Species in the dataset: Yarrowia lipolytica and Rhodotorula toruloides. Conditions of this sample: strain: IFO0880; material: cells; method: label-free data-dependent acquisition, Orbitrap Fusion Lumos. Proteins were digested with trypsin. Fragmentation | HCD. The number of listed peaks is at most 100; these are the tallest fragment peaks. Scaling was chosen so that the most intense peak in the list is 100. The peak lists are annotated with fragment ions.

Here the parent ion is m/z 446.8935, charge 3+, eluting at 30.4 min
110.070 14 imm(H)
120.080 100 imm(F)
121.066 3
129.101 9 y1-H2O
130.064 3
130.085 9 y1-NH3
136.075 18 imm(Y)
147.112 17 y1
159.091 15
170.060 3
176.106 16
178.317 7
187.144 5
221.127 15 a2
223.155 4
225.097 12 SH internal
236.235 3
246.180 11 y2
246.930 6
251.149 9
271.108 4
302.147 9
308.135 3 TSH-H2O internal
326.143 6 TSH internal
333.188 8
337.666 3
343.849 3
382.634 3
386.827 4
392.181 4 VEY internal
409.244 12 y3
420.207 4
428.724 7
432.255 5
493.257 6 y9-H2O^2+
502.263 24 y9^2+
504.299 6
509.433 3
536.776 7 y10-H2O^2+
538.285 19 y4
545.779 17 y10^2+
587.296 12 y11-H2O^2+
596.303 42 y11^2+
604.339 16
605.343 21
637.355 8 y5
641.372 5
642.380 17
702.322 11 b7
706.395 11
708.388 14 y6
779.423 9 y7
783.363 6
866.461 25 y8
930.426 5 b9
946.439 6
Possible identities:
* FTSHSAAVEYVK - high, 99%
Mods: none
Elemental formula: C61H91N15O19
Calculated monoisotopic mass: 1337.6616 Da
Share of listed intensity explained: 67%
Termini: one end was not made by the enzyme
Order not shown by the fragments: none